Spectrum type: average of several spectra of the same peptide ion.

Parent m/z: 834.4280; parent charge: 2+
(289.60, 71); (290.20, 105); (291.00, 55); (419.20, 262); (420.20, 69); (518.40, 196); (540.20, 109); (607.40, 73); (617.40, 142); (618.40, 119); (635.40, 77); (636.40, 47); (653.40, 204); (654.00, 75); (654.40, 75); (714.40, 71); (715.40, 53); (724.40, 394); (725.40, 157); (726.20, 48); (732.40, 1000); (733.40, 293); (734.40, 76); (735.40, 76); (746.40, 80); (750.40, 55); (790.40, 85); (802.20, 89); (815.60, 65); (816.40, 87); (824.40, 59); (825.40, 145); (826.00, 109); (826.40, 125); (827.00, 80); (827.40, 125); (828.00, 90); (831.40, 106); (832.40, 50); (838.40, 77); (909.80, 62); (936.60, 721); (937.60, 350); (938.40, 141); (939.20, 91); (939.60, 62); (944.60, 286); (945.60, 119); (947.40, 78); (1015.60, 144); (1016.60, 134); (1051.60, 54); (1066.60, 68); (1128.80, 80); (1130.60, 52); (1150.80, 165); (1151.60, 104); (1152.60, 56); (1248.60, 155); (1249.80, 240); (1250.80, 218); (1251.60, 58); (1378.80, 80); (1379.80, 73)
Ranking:
* E(pyro)LADELALVDVVEDR (prob. 0.99)
PTMs: cyclisation to pyroglutamate on E1
Formula: C72H118N18O27
Explained intensity: 67%
Backbone bonds with an ion: 9 of 14
Order taken from the database: E1-E5, D14-R15
Marked peaks: 290.20 y2 +DR, 419.20 y3 +E, 518.40 y4 +V, 617.40 y5 +V, 732.40 y6 +D, 831.40 y7 +V, 944.60 y8 +L, 1015.60 y9 +A, 1128.80 y10 +L, 540.20 b5, 653.40 b6 +L, 724.40 b7 +A, 936.60 b9 +LV, 1051.60 b10 +D, 1150.80 b11 +V, 1249.80 b12 +V, 1378.80 b13 +E, 714.40 y6-H2O, 635.40 b6-H2O, 825.40 prec-H2O++, 420.20 y3 isotope, 725.40 b7 isotope, 733.40 y6 isotope, 832.40 y7 isotope, 937.60 b9 isotope, 945.60 y8 isotope, 1250.80 b12 isotope, 1379.80 b13 isotope

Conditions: Source species: Danio rerio. The technique used to fragment the peptides was CID. The fragment scans are low resolution (about ±0.5 m/z).